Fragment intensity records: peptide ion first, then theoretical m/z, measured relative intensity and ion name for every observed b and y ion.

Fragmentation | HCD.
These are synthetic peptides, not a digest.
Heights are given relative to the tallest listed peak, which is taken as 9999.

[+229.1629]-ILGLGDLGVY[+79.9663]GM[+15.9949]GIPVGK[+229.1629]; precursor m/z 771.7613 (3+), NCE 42
315.213;600 [y4++],
343.254;1700 [b1],
376.276;1400 [y1],
433.297;5297 [y2],
456.338;1200 [b2],
513.360;1300 [b3],
532.366;1700 [y3],
626.444;1300 [b4],
629.418;9999 [y4],
683.465;500 [b5],
798.492;4899 [b6],
911.576;1600 [b7],
968.598;3999 [b8],
1067.666;1000 [b9],
1310.696;300 [b10]

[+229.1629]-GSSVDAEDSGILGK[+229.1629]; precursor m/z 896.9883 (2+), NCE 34
287.192;1300 [b1],
374.224;1600 [b2],
376.276;2800 [y1],
433.297;6699 [y2],
461.256;2300 [b3],
546.381;4899 [y3],
560.324;1899 [b4],
659.465;700 [y4],
675.351;9999 [b5],
716.487;1400 [y5],
746.388;1500 [b6],
803.519;6298 [y6],
875.431;1700 [b7],
918.546;1700 [y7],
990.458;4299 [b8],
1047.588;800 [y8],
1077.490;700 [b9],
1118.625;3000 [y9],
1134.511;1500 [b10],
1233.652;1000 [y10],
1247.595;1400 [b11],
1332.721;300 [y11],
1360.679;700 [b12],
1417.701;200 [b13],
1419.753;200 [y12]

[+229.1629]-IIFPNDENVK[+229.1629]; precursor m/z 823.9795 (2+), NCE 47
343.254;9999 [b1],
376.276;2500 [y1],
456.338;2900 [b2],
475.344;700 [y2],
589.387;400 [y3],
603.407;500 [b3],
718.430;200 [y4],
1044.552;100 [y7]

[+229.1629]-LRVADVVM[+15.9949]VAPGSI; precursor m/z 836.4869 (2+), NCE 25
219.134;300 [y2],
276.155;200 [y3],
373.208;9901 [y4],
444.245;1899 [y5],
491.816;100 [b7++],
543.314;100 [y6],
565.334;900 [b8++],
614.868;2600 [b9++],
650.386;9999 [b10++],
669.461;100 [b4],
690.349;200 [y7],
698.913;400 [b11++],
727.424;1000 [b12++],
770.940;1999 [b13++],
784.488;600 [b5],
883.556;200 [b6],
982.625;500 [b7],
1129.660;300 [b8],
1228.729;700 [b9],
1299.766;3501 [b10]

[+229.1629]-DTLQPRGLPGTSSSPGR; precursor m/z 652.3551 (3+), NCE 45
175.119;8700 [y1],
232.140;900 [y2],
329.193;3401 [y3],
345.197;4399 [b1],
416.225;1200 [y4],
423.209;400 [y9++],
446.245;6601 [b2],
470.774;1500 [b6++],
499.285;1100 [b7++],
503.257;1300 [y5],
555.827;1600 [b8++],
559.329;7001 [b3],
590.289;1700 [y6],
604.353;300 [b9++],
632.864;1500 [b10++],
634.839;1100 [y13++],
683.388;600 [b11++],
687.387;9999 [b4],
691.337;1200 [y7],
698.868;300 [y14++],
726.904;900 [b12++],
748.358;3200 [y8],
755.410;500 [y15++],
770.420;700 [b13++],
784.440;800 [b5],
805.934;1899 [y16++],
845.411;7997 [y9],
890.973;300 [b16++],
958.495;700 [y10],
1015.517;2800 [y11]

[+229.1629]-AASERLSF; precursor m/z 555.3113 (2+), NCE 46
166.086;5200 [y1],
253.118;3401 [y2],
301.207;5698 [b1],
372.244;8700 [b2],
372.714;5800 [b5++],
405.211;100 [y7++],
429.256;800 [b6++],
459.276;9999 [b3],
472.772;1200 [b7++],
522.303;2700 [y4],
588.319;8500 [b4],
738.378;900 [y6],
744.420;300 [b5],
809.415;1800 [y7]

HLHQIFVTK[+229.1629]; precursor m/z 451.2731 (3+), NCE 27
239.165;300 [y2++],
251.150;400 [b2],
258.638;3899 [b4++],
288.700;200 [y3++],
315.180;4599 [b5++],
362.234;100 [y4++],
376.276;3200 [y1],
388.209;900 [b3],
388.714;3601 [b6++],
438.248;600 [b7++],
477.323;9999 [y2],
488.772;100 [b8++],
516.268;2700 [b4],
576.392;4899 [y3],
629.352;2300 [b5],
723.460;3300 [y4],
776.420;1200 [b6],
836.544;200 [y5]